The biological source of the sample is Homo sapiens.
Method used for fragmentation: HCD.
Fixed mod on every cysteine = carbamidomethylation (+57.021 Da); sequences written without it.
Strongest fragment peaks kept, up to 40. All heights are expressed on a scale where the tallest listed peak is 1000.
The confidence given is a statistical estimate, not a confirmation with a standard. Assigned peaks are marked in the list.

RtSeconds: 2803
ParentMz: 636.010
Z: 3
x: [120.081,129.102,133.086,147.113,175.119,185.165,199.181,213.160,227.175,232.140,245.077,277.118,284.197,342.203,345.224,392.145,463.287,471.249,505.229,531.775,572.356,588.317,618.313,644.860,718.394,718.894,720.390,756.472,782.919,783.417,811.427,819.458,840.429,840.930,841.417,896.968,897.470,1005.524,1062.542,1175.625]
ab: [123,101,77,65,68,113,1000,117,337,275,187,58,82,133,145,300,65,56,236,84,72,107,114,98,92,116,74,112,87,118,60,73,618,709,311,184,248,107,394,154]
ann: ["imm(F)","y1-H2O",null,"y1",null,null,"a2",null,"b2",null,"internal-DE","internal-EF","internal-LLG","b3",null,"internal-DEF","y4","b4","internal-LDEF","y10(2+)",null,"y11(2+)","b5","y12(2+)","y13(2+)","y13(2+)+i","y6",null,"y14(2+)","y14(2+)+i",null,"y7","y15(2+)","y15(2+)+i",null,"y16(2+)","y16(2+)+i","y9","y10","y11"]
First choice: ILDEFLLGGEVQETSKK (very strong)
Modifications: none
Chemical formula: C85H140N20O29
Monoisotopic mass: 1905.0095 Da
Intensity explained: 82%
Protein's organism: Homo sapiens
Precursor neutral mass: 1905.008 Da